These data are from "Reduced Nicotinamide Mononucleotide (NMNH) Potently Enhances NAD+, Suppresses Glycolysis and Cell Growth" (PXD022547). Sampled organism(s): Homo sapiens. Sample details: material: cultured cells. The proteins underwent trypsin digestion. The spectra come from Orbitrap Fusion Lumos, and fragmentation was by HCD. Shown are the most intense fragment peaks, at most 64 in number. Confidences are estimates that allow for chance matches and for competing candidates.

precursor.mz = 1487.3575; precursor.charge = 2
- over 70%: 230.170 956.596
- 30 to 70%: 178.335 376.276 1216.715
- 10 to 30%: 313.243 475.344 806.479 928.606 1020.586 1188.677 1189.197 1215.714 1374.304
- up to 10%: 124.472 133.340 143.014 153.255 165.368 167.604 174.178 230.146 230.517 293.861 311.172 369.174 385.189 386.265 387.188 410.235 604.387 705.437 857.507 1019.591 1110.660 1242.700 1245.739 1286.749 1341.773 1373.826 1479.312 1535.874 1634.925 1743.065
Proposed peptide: VETGVLK[TMT6plex]PGMVVTFAPVNVTTEVK[TMT6plex] [90%]
Modified residues: a TMT 6/10/11-plex tag on K7 and a TMT 6/10/11-plex tag on K24; Calculated mass: 2972.7026 Da; Intensity explained: 65%; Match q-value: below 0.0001
Assigned peaks:
| m/z | ion |
|---|---|
| 376.276 | y_1 |
| 475.344 | y_2 |
| 604.387 | y_3 |
| 705.437 | y_4 |
| 806.479 | y_5 |
| 1019.591 | y_7 |
| 1215.714 | y_9 |
| 1286.749 | y_10 |
| 387.188 | b_4 |
| 956.596 | b_7 |
| 1110.660 | b_9 |
| 369.174 | b_4-H2O |
| 928.606 | a_7 |
| 311.172 | internal PVN |
| 385.189 | internal PGMV |
| 230.170 | whole tag |
| 1216.715 | y_9 isotope |